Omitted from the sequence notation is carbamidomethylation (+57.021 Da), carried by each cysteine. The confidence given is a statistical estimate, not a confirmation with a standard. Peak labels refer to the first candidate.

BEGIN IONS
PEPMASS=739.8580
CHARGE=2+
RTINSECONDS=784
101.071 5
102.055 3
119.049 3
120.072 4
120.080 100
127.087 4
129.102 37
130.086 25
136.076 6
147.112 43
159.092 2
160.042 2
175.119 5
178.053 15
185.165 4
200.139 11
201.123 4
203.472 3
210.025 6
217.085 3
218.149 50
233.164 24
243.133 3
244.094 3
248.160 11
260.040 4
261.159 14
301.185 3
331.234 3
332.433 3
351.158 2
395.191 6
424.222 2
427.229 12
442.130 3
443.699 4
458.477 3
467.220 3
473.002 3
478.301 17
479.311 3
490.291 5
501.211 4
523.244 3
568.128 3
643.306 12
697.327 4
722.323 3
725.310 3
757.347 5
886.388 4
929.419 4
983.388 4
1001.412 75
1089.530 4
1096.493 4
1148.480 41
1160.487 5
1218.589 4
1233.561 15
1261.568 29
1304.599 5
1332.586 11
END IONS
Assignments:
147.112  y1 +K
218.149  y2 +A
331.234  y3 +L
478.301  y4 +F
427.229  b3 +(+27.99)-RLE
643.306  b5 +SE
757.347  b6 +N
886.388  b7 +E
443.699  b7^2
1001.412  b8 +D
501.211  b8^2
1148.480  b9 +F
1261.568  b10 +L
129.102  y1-H2O
130.086  y1-NH3
200.139  y2-H2O
201.123  y2-NH3
233.164  int. FL-CO
243.133  int. LE
244.094  int. EN
261.159  int. FL
102.055  imm. E
120.080  imm. F
Peptide call: (+27.99)-RLESENEDFLAK, more likely than not, 65%

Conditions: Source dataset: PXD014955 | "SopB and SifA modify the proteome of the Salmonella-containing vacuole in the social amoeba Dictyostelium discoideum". The study covers Dictyostelium discoideum and Salmonella enterica subsp. enterica serovar Typhimurium str. 14028S. Sample details: fraction: gel slice 1. Peptides were generated by digestion with trypsin. The fragmentation method was HCD, and the measurements were made on Q Exactive.